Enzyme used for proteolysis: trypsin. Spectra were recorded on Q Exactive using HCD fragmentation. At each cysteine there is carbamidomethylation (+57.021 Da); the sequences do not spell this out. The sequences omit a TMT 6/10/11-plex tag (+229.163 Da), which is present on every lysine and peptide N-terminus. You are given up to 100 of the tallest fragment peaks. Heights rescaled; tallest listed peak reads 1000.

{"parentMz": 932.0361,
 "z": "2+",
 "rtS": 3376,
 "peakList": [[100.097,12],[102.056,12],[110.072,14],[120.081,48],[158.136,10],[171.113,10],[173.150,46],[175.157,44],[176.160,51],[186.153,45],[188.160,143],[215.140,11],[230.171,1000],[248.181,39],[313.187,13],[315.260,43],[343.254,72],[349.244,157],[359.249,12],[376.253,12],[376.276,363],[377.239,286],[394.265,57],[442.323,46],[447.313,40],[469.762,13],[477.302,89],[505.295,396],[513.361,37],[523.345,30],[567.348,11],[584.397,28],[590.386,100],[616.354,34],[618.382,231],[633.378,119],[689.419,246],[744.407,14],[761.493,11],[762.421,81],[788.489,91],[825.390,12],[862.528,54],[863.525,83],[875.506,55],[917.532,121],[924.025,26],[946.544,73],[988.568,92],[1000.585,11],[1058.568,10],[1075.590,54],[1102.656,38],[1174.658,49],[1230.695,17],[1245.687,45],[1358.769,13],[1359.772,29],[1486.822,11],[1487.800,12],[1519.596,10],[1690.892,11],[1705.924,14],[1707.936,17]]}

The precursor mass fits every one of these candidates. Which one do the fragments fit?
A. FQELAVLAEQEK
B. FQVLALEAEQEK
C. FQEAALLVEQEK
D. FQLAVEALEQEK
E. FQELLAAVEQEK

D - FQLAVEALEQEK.

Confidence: high, 99%
Assignments: 376.276 [y1]; 633.378 [y3]; 762.421 [y4]; 875.506 [y5]; 946.544 [y6]; 1075.590 [y7]; 1174.658 [y8]; 1245.687 [y9]; 1486.822 [y11]; 377.239 [b1]; 505.295 [b2]; 618.382 [b3]; 689.419 [b4]; 788.489 [b5]; 917.532 [b6]; 988.568 [b7]; 1230.695 [b9]; 1487.800 [b11]; 359.249 [y1-NH3]; 616.354 [y3-NH3]; 744.407 [y4-H2O]; 1058.568 [y7-NH3]; 349.244 [a1]; 477.302 [a2]; 590.386 [a3]; 171.113 [internal-AV]; 313.187 [internal-QLA]; 102.056 [Imm-E]; 120.081 [Imm-F]; 230.171 [intact tag]
Apparently also in the isolation window: IVAATLSDPELFK (2+), giving 442.323 [b2]; 513.361 [b3]; 523.345 [y2]; 584.397 [b4]; 862.528 [y5]; 1000.585 [b8]